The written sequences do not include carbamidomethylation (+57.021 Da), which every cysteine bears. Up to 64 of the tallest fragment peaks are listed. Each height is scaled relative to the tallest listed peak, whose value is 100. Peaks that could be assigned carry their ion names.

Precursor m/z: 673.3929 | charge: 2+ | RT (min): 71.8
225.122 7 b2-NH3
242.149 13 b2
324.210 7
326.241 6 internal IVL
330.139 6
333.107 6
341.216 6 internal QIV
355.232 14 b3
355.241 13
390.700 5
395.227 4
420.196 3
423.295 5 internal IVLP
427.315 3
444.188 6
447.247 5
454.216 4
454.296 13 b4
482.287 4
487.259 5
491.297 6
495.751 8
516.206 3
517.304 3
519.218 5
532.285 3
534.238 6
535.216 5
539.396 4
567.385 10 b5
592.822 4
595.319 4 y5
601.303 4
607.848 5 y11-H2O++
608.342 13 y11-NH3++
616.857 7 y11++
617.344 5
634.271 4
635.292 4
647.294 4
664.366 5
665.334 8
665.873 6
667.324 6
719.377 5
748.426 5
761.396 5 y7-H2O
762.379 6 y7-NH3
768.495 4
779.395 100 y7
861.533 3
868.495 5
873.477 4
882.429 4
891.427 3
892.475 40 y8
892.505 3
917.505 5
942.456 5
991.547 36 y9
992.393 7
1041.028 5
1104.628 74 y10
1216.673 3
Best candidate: IQIVLPSYADVK
Match confidence: 0.99
Modified residues: none
Formula: C63H104N14O18
Precursor error: +4.4 ppm
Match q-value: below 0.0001
Species: Flavobacterium johnsoniae
Precursor neutral mass: 1344.771 Da
Residues the ladder does not order: P6-S7, Y8-K12

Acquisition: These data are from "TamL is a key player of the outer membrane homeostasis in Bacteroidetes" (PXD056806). Origin (species): Flavobacterium johnsoniae. Recorded for this sample: medium: CYE medium. The sample was digested using trypsin. Run on timsTOF Pro.